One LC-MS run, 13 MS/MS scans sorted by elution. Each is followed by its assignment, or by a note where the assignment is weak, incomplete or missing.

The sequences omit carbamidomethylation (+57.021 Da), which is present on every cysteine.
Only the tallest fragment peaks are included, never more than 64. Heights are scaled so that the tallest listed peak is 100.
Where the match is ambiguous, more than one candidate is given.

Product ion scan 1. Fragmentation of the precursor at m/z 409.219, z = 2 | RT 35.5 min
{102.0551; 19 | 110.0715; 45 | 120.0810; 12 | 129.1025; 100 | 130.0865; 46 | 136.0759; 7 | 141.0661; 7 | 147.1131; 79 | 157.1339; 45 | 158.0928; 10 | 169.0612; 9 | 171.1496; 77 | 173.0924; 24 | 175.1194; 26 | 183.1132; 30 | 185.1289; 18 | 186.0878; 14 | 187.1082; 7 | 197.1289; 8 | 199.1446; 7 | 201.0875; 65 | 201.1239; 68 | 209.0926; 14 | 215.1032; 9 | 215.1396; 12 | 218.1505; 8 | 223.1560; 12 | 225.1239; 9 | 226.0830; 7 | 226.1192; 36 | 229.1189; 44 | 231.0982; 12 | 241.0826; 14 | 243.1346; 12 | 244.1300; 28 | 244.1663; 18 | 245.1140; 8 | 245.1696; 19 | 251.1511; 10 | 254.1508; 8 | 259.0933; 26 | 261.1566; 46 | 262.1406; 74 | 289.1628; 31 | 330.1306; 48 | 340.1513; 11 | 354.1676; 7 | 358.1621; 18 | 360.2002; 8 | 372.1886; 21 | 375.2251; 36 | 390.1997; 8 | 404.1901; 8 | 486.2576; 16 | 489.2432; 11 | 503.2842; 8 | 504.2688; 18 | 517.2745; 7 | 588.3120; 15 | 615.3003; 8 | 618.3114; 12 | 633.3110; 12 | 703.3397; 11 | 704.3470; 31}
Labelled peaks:
147.1131,y1 +K
262.1406,y2 +D
375.2251,y3 +L
504.2688,y4 +E
633.3110,y5 +E
704.3470,y6 +A
185.1289,b2 +IA
129.1025,y1-H2O
130.0865,y1-NH3
244.1300,y2-H2O
245.1140,y2-NH3
486.2576,y4-H2O
615.3003,y5-H2O
157.1339,a2
330.1306,internal AEE
340.1513,internal ELD-H2O
358.1621,internal ELD
102.0551,imm(E)
Interpretation: IAEELDK (confident, 98%)
Modifications: none
Elemental formula: C35H60N8O14
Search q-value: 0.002
Taxon: Fusobacterium nucleatum

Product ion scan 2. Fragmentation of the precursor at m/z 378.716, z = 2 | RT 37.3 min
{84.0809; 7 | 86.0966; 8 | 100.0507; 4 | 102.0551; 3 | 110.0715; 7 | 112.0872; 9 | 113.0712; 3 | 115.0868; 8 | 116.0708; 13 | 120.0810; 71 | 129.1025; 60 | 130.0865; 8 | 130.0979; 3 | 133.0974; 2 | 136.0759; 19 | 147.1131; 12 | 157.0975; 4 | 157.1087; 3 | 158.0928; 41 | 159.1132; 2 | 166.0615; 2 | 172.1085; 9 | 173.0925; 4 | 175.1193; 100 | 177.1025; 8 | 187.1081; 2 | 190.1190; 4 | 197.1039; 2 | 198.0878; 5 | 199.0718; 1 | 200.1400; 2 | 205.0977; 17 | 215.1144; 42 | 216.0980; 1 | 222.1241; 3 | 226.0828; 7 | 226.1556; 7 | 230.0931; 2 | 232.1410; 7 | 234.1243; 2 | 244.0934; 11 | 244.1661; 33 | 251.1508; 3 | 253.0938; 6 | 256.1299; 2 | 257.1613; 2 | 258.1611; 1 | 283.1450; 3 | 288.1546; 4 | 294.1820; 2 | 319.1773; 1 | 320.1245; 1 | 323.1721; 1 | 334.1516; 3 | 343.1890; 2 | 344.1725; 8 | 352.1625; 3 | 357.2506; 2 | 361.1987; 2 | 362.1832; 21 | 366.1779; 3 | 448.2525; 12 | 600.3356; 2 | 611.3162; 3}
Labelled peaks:
147.1131,y1 +K
244.1661,y2 +P
357.2506,y3 +L
600.3356,y5 +EN
157.0975,b2 +GV
130.0865,y1-NH3
226.1556,y2-H2O
129.1025,a2
84.0809,imm(K-NH3)
86.0966,imm(L/I)
102.0551,imm(E)
Interpretation: GVENLPK (doubtful, 30%)

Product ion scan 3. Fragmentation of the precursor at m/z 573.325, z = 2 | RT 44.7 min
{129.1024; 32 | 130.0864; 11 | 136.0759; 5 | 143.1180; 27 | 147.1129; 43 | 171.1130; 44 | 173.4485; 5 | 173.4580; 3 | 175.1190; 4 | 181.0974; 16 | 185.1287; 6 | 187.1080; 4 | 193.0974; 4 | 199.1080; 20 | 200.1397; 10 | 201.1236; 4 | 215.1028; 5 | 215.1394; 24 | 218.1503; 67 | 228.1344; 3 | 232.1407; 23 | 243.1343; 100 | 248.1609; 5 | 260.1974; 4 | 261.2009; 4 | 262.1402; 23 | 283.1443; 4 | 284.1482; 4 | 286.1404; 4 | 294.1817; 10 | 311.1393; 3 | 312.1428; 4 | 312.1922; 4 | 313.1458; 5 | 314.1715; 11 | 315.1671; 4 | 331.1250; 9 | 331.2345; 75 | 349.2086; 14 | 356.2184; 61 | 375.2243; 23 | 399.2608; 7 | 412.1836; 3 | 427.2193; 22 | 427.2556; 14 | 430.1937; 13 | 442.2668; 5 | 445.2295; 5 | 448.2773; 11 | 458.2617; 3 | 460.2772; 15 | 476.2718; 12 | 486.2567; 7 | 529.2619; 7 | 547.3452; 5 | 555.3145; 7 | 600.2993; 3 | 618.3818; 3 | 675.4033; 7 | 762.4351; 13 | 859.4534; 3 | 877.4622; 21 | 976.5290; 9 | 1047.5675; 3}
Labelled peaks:
147.1129,y1 +K
260.1974,y2 +L
331.2345,y3 +A
460.2772,y4 +E
675.4033,y6 +SK
243.1343,b2 +LE
129.1024,y1-H2O
130.0864,y1-NH3
442.2668,y4-H2O
215.1394,a2
314.1715,internal EAL
Interpretation: LEEVSKEALK (leaning, 80%)
Likely also present: VAVDSGAVVTTK/2 at m/z 573.82, with b2 171.1130, y2 248.1609, y3 349.2086, y4 448.2773, b6 529.2619, y5 547.3452, b7 600.2993, y6 618.3818, y8 762.4351, y9 877.4622, y10 976.5290, y11 1047.5675

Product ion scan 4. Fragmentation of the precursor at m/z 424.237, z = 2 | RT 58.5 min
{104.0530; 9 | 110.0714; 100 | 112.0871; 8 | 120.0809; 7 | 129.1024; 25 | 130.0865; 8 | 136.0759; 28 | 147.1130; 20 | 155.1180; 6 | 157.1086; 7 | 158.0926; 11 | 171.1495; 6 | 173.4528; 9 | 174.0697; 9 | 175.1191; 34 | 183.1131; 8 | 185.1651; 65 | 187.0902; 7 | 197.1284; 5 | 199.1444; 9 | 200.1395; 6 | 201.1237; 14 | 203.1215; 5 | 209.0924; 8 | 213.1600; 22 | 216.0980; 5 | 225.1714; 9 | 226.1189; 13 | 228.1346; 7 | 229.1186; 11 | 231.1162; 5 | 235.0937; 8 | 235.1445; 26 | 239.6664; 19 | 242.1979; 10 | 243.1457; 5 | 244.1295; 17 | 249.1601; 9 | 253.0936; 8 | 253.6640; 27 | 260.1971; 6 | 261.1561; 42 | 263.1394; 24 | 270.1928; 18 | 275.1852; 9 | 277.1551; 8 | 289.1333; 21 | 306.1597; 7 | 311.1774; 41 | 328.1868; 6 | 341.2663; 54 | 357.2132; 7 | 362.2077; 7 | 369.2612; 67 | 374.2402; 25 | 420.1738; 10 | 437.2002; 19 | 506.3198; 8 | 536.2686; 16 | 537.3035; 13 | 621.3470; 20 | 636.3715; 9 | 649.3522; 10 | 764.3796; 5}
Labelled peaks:
147.1130,y1 +K
261.1561,y2 +N
129.1024,y1-H2O
130.0865,y1-NH3
243.1457,y2-H2O
244.1295,y2-NH3
Interpretation: KSNEKNK (doubtful, 25%)
Likely also present: RLVHDLVMMR/3 at m/z 423.90, with y1 175.1191, b2 270.1928, y2 306.1597, b3 369.2612, y3 437.2002, b4 506.3198, y4 536.2686, b5 621.3470, y5 649.3522, y6 764.3796

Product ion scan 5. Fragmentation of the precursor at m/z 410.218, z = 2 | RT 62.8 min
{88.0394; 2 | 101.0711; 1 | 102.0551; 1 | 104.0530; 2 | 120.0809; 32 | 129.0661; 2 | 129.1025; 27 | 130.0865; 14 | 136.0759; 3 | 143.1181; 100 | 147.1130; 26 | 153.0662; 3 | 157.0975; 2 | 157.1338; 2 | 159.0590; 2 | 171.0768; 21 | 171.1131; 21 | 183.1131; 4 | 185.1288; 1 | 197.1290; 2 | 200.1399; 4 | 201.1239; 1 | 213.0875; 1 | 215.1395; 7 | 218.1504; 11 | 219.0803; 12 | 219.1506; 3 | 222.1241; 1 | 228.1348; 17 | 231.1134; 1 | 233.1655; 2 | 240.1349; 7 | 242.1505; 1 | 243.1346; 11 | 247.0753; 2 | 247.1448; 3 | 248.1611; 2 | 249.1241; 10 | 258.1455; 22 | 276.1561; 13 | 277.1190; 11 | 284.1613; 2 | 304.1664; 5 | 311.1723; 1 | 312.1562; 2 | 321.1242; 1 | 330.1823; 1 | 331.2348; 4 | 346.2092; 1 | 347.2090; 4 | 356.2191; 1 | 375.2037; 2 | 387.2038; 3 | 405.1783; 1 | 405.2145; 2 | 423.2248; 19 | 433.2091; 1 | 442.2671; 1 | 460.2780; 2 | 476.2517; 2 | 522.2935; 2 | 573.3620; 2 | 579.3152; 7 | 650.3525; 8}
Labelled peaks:
147.1130,y1 +K
218.1504,y2 +A
331.2348,y3 +I
460.2780,y4 +E
573.3620,y5 +L
247.0753,b2 +DM
129.1025,y1-H2O
130.0865,y1-NH3
200.1399,y2-H2O
201.1239,y2-NH3
442.2671,y4-H2O
88.0394,a1
219.0803,a2
102.0551,imm(E)
104.0530,imm(M)
Interpretation: DMLEIAK (fairly confident, 90%)
Modifications: none
Elemental formula: C35H62N8O12S
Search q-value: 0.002
Taxon: Fusobacterium nucleatum
Likely also present: GLAGVFEK/2 at m/z 410.73, with b2 171.1131, b3 242.1505, y2 276.1561, y3 423.2248, y4 522.2935, y5 579.3152, y6 650.3525

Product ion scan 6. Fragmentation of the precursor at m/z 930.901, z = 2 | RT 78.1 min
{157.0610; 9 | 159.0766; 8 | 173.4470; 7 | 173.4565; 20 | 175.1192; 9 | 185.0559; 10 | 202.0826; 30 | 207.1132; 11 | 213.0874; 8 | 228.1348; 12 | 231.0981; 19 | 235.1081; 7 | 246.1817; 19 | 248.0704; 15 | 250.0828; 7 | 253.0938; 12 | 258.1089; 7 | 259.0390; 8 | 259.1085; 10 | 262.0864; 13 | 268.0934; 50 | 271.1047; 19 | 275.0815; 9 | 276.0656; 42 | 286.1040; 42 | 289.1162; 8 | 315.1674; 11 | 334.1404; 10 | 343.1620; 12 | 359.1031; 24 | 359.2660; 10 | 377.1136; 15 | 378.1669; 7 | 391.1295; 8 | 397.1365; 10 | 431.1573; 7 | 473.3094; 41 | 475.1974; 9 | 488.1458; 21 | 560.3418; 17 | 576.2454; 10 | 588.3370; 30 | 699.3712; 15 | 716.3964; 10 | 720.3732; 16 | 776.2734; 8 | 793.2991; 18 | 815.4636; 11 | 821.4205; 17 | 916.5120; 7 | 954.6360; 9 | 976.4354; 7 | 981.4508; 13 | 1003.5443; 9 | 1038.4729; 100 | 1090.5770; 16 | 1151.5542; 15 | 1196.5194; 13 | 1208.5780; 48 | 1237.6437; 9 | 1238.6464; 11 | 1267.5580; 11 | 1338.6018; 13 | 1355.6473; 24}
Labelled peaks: none
Interpretation: none found

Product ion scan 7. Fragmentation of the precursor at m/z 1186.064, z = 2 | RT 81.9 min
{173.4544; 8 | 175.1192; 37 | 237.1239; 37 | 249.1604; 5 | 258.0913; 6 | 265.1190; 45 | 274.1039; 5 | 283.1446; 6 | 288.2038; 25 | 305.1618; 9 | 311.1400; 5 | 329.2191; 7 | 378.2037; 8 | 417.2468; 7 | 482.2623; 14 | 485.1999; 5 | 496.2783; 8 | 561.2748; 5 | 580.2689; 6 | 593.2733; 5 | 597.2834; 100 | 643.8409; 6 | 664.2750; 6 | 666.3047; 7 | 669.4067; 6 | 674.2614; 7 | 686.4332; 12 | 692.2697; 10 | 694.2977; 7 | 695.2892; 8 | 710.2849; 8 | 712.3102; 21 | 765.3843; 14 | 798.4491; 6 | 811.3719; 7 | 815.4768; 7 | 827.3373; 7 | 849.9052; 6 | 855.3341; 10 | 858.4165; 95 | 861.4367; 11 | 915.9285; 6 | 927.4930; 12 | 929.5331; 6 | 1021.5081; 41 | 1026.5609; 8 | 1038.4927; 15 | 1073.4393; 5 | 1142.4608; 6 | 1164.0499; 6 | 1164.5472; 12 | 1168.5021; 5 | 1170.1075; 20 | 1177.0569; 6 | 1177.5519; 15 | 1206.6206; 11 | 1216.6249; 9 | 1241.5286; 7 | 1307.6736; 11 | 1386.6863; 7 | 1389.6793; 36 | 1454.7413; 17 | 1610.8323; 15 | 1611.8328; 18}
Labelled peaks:
175.1192,y1 +R
288.2038,y2 +L
417.2468,y3 +E
686.4332,y5 +IR
815.4768,y6 +E
643.8409,y10²⁺
765.3843,y12²⁺ +NE
858.4165,y14²⁺ +GE
915.9285,y15²⁺ +D
265.1190,b2 +TY
378.2037,b3 +I
669.4067,y5-NH3
798.4491,y6-NH3
927.4930,y7-NH3
1026.5609,y8-NH3
849.9052,y14-NH3²⁺
237.1239,a2
1177.0569,precursor-H2O²⁺
1177.5519,precursor-NH3²⁺
Interpretation: TYIYDGENENEVEEIRELR (fairly confident, 90%)
Modifications: none
Elemental formula: C101H155N27O39
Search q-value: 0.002
Taxon: Fusobacterium nucleatum

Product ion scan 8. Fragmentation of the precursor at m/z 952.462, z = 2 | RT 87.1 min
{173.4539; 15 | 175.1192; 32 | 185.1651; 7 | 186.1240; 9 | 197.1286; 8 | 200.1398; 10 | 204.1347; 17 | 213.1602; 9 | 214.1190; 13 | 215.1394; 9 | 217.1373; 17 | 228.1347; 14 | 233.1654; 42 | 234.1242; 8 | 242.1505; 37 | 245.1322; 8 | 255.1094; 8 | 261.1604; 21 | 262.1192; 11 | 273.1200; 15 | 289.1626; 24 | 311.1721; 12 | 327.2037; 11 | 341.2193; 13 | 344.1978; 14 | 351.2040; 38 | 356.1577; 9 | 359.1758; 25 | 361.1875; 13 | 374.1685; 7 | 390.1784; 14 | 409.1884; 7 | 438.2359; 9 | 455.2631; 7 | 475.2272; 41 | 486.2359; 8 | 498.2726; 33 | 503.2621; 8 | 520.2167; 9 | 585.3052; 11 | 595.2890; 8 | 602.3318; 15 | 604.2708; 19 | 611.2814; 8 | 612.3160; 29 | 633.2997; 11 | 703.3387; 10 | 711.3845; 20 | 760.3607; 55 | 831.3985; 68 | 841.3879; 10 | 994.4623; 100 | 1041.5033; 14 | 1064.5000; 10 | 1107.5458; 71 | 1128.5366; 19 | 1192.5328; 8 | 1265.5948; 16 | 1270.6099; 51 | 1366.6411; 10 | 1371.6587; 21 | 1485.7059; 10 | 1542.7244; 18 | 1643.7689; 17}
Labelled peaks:
175.1192,y1 +R
289.1626,y2 +N
475.2272,y4 +GE
604.2708,y5 +E
703.3387,y6 +V
760.3607,y7 +G
831.3985,y8 +A
994.4623,y9 +Y
1107.5458,y10 +L
1270.6099,y11 +Y
1371.6587,y12 +T
1485.7059,y13 +N
1542.7244,y14 +G
1643.7689,y15 +T
261.1604,b2 +FL
344.1978,b3-H2O
233.1654,a2
197.1286,internal LT-H2O
215.1394,internal LT
228.1347,internal AGV
255.1094,internal TGN-H2O
273.1200,internal TGN
374.1685,internal TGNT
Interpretation: FLTGNTYLYAGVEGENR (confident, 98%)
Modifications: none
Elemental formula: C85H126N22O28
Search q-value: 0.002
Taxon: Fusobacterium nucleatum

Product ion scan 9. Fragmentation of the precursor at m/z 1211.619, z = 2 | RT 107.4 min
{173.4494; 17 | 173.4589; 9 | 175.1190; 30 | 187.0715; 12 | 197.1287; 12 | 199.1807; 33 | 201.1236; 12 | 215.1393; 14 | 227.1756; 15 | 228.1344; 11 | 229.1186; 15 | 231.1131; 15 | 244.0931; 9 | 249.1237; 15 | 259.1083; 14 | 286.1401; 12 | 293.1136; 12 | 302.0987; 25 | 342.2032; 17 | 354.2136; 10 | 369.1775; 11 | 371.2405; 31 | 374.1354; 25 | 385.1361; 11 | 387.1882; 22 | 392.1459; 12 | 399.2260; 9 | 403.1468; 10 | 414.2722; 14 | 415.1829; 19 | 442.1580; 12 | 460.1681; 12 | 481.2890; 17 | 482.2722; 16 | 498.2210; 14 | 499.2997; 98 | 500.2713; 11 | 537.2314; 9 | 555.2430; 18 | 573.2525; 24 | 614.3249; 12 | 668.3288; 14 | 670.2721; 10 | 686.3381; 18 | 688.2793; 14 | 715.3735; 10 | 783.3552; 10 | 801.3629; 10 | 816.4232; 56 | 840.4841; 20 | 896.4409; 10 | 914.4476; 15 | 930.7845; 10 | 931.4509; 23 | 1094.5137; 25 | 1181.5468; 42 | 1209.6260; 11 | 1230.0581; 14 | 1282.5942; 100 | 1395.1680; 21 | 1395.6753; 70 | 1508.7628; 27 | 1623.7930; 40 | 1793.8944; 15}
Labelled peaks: none
Interpretation: unassigned
A peptide near this m/z would explain some peaks: LIDGETGIDLITSYDTTDQPVR/2 at m/z 1211.60, with y1 175.1190, b2 227.1756, b3 342.2032, y3 371.2405, b4 399.2260, y4 499.2997, y5 614.3249, b7 686.3381, y6 715.3735, y7 816.4232, b9 914.4476, y8 931.4509, y9 1094.5137, y10 1181.5468, y11 1282.5942, y12 1395.6753, y13 1508.7628, y14 1623.7930, y16 1793.8944

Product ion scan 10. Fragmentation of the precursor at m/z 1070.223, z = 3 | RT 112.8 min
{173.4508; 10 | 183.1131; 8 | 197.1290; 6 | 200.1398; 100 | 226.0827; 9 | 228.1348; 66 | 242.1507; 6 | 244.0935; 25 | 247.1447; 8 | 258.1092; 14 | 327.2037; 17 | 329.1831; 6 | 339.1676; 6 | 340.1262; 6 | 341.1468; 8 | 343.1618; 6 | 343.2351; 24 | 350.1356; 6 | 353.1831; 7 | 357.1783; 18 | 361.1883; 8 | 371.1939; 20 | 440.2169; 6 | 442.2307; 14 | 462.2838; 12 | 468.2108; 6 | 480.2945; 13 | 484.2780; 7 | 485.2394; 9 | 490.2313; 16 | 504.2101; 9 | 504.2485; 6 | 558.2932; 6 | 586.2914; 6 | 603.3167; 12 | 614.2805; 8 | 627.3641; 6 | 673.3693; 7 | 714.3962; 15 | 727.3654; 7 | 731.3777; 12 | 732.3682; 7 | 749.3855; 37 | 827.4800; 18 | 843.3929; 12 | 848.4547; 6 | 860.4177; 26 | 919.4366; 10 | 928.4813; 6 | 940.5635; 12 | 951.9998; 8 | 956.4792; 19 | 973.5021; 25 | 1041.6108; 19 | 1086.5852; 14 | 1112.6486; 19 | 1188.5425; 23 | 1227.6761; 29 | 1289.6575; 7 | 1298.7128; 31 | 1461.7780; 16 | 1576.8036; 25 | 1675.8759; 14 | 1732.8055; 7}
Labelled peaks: none
Interpretation: unknown

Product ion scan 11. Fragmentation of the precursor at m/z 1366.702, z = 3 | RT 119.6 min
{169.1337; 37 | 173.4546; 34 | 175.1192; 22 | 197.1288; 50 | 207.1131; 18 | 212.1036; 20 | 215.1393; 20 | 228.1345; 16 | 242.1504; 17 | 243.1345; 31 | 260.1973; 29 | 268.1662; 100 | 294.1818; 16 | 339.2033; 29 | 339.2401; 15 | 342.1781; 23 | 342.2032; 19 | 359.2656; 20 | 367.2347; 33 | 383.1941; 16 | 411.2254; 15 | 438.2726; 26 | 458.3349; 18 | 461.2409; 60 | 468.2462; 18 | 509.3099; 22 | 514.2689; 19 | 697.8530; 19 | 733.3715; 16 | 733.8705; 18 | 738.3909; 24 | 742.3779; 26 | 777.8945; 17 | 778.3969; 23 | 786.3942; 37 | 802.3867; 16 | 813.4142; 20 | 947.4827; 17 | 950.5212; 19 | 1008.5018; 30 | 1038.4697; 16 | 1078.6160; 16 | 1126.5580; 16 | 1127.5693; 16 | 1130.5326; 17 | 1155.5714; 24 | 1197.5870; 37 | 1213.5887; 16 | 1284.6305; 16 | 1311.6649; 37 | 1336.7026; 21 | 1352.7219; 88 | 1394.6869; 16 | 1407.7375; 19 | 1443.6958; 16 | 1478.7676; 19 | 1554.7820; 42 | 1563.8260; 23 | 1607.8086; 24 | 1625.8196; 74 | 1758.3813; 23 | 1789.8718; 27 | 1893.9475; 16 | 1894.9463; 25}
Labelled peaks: none
Interpretation: no reliable match

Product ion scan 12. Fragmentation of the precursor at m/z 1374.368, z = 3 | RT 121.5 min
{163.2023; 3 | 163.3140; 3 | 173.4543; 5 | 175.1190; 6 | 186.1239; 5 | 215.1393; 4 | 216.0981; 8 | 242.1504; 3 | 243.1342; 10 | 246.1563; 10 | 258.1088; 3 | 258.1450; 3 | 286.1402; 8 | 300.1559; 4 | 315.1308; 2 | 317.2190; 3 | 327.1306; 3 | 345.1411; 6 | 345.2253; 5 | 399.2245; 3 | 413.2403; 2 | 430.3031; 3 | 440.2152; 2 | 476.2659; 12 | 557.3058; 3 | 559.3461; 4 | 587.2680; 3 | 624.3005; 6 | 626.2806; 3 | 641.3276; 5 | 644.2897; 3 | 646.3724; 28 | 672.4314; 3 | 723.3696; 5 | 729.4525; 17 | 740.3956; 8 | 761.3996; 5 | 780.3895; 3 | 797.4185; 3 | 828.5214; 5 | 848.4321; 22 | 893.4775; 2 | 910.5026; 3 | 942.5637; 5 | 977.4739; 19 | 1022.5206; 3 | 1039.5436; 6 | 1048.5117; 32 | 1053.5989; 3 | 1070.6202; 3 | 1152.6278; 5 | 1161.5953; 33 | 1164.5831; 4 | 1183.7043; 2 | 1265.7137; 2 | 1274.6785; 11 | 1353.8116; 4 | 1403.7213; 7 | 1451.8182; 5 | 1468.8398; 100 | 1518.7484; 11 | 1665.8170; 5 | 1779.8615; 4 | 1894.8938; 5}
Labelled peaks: none
Interpretation: unknown

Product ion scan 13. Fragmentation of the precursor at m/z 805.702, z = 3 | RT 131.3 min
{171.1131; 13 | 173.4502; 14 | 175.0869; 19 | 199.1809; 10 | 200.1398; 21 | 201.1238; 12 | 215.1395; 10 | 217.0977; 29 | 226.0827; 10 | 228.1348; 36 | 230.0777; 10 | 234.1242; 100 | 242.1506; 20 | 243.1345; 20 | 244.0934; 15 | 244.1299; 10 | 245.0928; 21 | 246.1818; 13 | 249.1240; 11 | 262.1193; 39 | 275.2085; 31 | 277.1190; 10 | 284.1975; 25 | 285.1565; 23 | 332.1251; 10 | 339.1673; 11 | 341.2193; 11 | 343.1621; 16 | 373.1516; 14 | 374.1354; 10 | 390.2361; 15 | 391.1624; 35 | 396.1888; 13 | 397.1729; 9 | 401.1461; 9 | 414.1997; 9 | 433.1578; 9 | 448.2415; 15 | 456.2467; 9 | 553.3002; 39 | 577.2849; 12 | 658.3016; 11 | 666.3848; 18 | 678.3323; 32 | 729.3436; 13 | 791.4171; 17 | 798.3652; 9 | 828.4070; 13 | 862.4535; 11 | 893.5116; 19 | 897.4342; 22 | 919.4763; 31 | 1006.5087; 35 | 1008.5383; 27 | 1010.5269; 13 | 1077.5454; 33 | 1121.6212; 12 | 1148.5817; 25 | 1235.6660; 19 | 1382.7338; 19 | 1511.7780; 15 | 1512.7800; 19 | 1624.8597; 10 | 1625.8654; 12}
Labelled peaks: none
Interpretation: unassigned
A peptide near this m/z would explain some peaks: LSNDEVAVSIIQAASGAITESDVK/3 at m/z 806.42, with b2 201.1238, y2 246.1818, y4 448.2415, y5 577.2849, b6 658.3016, y6 678.3323, b7 729.3436, y7 791.4171, b8 828.4070, y8 862.4535, y9 919.4763, y10 1006.5087, y11 1077.5454, y12 1148.5817

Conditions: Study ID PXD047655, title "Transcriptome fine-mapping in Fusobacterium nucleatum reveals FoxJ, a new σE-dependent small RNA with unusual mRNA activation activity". The sample was sourced from Fusobacterium nucleatum subsp. nucleatum ATCC 23726. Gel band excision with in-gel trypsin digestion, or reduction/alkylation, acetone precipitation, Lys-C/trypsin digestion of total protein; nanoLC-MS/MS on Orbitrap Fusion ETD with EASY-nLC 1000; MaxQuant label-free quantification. Conditions of this sample: strain: ATCC 23726; material: cells; genome: NZ_CP028109.1. The proteins had been digested by trypsin. Instrument: Orbitrap Fusion, HCD.